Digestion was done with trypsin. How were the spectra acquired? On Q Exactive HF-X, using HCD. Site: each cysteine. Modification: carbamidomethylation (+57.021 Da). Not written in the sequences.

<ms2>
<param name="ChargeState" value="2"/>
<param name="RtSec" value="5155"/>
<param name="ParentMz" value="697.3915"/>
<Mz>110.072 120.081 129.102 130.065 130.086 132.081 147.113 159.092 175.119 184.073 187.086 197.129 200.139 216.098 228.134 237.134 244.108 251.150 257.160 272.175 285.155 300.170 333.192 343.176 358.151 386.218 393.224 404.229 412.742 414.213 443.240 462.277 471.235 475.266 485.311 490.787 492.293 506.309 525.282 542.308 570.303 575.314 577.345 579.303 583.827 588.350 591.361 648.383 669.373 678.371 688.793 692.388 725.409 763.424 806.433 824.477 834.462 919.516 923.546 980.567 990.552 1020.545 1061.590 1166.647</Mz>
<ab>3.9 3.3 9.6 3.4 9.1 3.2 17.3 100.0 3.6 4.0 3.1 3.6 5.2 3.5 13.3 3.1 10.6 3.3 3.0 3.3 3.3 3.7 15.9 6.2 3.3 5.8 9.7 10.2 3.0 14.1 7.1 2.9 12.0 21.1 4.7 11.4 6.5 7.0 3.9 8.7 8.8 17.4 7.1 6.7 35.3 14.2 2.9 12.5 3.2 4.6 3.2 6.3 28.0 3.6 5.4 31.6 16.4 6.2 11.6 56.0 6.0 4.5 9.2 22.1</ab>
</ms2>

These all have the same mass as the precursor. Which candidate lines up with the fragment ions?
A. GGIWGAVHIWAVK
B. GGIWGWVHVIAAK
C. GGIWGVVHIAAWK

Choose C, GGIWGVVHIAAWK. Ion types: b and y; matched: 10 for A, 10 for B and 23 for C.

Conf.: 0.99
Ion assignments: 147.113 y1, 333.192 y2, 404.229 y3, 475.266 y4, 588.350 y5, 725.409 y6, 824.477 y7, 412.742 y7^2, 923.546 y8, 462.277 y8^2, 980.567 y9, 490.787 y9^2, 1166.647 y10, 583.827 y10^2, 228.134 b3, 414.213 b4, 471.235 b5, 570.303 b6, 669.373 b7, 806.433 b8, 919.516 b9, 990.552 b10, 1061.590 b11, 129.102 y1-18, 130.086 y1-17, 386.218 y3-18, 575.314 y10-17^2, 200.139 a3, 443.240 a5, 542.308 a6, 237.134 VH internal, 244.108 WG internal, 251.150 HI internal, 272.175 IW-28 internal, 300.170 IW internal, 343.176 WGV internal, 393.224 GVVH internal, 110.072 imm H, 159.092 imm W